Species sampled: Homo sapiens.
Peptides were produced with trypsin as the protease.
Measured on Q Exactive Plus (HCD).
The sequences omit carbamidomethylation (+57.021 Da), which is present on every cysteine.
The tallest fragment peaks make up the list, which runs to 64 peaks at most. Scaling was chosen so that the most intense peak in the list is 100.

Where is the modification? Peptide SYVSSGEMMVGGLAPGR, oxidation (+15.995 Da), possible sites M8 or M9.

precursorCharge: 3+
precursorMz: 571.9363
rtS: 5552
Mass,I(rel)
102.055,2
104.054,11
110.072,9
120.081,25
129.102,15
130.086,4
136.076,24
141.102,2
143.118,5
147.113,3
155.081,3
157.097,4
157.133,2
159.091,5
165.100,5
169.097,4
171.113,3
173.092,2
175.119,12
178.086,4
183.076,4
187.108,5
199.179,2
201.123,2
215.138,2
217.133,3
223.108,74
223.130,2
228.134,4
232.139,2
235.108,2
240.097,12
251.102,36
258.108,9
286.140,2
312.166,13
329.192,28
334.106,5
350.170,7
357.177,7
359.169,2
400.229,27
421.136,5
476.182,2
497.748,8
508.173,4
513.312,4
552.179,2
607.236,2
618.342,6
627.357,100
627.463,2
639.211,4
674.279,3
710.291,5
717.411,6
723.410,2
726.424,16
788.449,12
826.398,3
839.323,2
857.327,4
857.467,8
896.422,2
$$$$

The ions b8 at 857.327 and y9 at 857.467 fit M8 and not M9. So it is M8: SYVSSGEM(+15.99)MVGGLAPGR.

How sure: secure
What each peak is: 627.36 -> y7, 223.11 -> a2, 251.10 -> b2, 329.19 -> y3, 400.23 -> y4, 136.08 -> imm(Y), 726.42 -> y8, 129.10 -> int. VG-CO, 312.17 -> y3-NH3, 175.12 -> y1, 104.05 -> imm(M), 857.47 -> y9, 350.17 -> b3, 187.11 -> int. VS, 143.12 -> int. GL-CO, 165.10 -> y3++, 710.29 -> b7, 334.11 -> int. GEM(+15.99), 421.14 -> int. SGEM(+15.99), 169.10 -> int. AP, 513.31 -> y5, 857.33 -> b8, 228.13 -> int. GGL, 157.10 -> int. VG, 171.11 -> int. GL, 155.08 -> int. PG, 232.14 -> y2, 102.06 -> imm(E), 141.10 -> int. AP-CO, 839.32 -> b8-H2O